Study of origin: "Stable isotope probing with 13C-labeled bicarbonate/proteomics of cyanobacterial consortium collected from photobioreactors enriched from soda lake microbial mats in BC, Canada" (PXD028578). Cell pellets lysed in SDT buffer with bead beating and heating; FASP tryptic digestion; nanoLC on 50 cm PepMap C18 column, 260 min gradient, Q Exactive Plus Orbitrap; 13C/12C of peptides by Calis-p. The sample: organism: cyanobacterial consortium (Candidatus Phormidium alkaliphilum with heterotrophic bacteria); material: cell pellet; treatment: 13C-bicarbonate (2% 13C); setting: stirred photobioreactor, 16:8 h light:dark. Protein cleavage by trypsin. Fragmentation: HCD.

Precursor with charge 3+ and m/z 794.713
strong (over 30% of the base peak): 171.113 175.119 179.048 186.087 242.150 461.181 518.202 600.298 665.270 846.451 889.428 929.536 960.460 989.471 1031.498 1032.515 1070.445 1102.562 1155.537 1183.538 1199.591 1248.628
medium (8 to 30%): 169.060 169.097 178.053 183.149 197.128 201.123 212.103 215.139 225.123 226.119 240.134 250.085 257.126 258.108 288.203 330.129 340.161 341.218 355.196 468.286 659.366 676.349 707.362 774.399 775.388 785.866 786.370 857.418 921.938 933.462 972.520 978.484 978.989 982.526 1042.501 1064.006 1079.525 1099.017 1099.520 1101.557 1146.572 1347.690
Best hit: GQATGYDNAVALPAAADDEEIIR, carrying a sodium ion in place of a proton (+21.982 Da) at an undetermined site
Confidence: fairly confident, 90%
Neutral mass: 2381.117 Da
What each peak is: b2-NH3 (169.060); y1 (175.119); b2 (186.087); internal PAA (240.134); internal AVA (242.150); b3 (257.126); internal AAD (258.108); y2 (288.203); b4-H2O (340.161); y11^2 (600.298); y5 (659.366); y6 (774.399); y7 (889.428); y8 (960.460); y9 (1031.498); b11 (1070.445); y21^2 (1099.017); y21^2+i (1099.520); a12 (1155.537); b12 (1183.538); y11 (1199.591)